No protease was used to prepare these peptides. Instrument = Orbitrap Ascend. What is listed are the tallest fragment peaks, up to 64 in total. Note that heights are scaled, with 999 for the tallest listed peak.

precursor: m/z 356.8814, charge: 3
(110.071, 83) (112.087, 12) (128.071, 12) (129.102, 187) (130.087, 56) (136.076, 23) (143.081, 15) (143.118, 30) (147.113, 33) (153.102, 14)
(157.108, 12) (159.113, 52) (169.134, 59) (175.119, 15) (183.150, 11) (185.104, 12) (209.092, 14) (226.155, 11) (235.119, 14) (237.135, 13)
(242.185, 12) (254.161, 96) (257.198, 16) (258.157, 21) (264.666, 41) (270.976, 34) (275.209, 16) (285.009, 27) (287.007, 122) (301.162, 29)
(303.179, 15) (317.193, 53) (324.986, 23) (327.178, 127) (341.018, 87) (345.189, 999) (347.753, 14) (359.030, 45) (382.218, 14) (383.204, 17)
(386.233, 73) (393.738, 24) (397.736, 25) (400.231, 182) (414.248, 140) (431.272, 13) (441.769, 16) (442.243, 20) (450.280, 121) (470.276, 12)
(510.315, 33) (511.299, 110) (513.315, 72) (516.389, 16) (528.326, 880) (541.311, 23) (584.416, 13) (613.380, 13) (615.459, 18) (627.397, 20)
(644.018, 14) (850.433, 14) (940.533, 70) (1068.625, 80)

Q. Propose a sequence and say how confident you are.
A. RTSPVPRQK - confident

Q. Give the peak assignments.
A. immonium R-NH3 = 112.087; y_1-H2O = 129.102; y_1-NH3 = 130.087; y_1 = 147.113; internal PR = 254.161; b_2 = 258.157; y_4(2+) = 264.666; a_3 = 317.193; b_3-H2O = 327.178; b_3 = 345.189; internal PRQ = 382.218; b_7(2+) = 397.736; y_3-NH3 = 414.248; y_3 = 431.272; b_4 = 442.243; internal PVPR = 450.280; y_4-H2O = 510.315; y_4-NH3 = 511.299; a_5 = 513.315; y_4 = 528.326; b_5 = 541.311; y_5 = 627.397; parent = 1068.625